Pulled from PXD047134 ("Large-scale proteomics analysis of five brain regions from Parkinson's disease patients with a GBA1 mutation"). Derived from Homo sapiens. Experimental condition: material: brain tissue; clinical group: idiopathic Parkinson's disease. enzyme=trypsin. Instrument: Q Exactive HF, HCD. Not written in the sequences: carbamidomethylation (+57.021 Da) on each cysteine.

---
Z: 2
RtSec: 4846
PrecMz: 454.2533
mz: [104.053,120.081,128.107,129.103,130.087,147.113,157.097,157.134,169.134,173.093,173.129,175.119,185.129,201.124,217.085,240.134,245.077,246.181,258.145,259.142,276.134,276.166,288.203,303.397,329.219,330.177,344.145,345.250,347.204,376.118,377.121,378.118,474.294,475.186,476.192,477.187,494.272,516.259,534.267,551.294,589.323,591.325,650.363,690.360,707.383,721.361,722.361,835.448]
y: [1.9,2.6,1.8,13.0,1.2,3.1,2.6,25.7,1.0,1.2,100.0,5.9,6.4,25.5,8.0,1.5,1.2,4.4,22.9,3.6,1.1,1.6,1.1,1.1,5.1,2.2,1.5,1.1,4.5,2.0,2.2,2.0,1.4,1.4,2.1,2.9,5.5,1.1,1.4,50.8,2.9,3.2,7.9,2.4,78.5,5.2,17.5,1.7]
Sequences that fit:
#1 SLGVGFATR (99%)
Mods: none | Formula: C40H66N12O12 | Theoretical neutral mass: 906.4923 Da | Error: -0.3 ppm | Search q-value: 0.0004 | From protein: Fatty acid-binding protein, heart (FABP3, P05413) | Location: 23-31 | Species: Homo sapiens | Precursor neutral mass: 906.492 Da
Matched peaks: 173.13 a(2); 707.38 y(7); 551.29 y(5); 201.12 b(2); 258.15 b(3); 129.10 internal GV-CO; 650.36 y(6); 175.12 y(1); 494.27 y(4); 347.20 y(3); 259.14 y(2)-NH3; 120.08 Imm-F; 157.10 internal GV; 690.36 y(7)-NH3; 330.18 y(3)-NH3; 276.17 y(2); 240.13 b(3)-H2O; 534.27 y(5)-NH3; 173.09 internal AT; 276.13 internal GFA